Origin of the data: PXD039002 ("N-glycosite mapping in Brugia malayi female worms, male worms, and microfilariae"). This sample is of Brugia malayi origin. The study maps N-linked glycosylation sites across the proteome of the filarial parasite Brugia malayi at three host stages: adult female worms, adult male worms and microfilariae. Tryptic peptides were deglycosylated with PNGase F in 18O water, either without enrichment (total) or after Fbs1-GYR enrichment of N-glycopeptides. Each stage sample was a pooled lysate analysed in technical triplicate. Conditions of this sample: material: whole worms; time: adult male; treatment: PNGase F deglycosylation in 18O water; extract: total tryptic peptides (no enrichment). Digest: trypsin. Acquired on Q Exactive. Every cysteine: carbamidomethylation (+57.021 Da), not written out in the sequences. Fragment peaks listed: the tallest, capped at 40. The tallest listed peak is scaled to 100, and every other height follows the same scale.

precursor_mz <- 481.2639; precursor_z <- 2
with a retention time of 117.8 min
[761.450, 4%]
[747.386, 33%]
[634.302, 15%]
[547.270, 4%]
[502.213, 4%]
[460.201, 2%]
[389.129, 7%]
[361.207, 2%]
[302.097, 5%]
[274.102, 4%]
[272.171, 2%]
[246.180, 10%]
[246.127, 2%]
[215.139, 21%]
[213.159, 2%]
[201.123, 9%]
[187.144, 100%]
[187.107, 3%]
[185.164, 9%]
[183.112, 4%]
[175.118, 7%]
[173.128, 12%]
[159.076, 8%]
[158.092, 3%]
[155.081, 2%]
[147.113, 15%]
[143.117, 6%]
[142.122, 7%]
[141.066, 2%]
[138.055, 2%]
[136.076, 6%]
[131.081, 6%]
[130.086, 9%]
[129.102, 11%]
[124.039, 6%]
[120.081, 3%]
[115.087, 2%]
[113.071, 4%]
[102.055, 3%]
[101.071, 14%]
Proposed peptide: TILSADDVK 99%
Elemental formula: C41H72N10O16 | Share of listed intensity explained: 75% | Backbone bonds with an ion: 6 of 8 | Protein: Protein disulfide-isomerase (pdi, A0A1S0S010) | Location: 141-149 | Organism: Brugia malayi | Neutral mass: 960.513 Da | Stretches of unproven order: T1-I2, A5-D6
Interpreted peaks: y1 (147.113); y2 (246.180); y3 (361.207); y5 (547.270); y6 (634.302); y7 (747.386); b2 (215.139); y1-18 (129.102); y1-17 (130.086); a2 (187.144); internal SA-28 (131.081); internal SA-18 (141.066); internal SA (159.076); internal LS-28 (173.128); internal LS-18 (183.112); internal LS (201.123); internal SAD (274.102); internal ADD (302.097); internal SADD (389.129)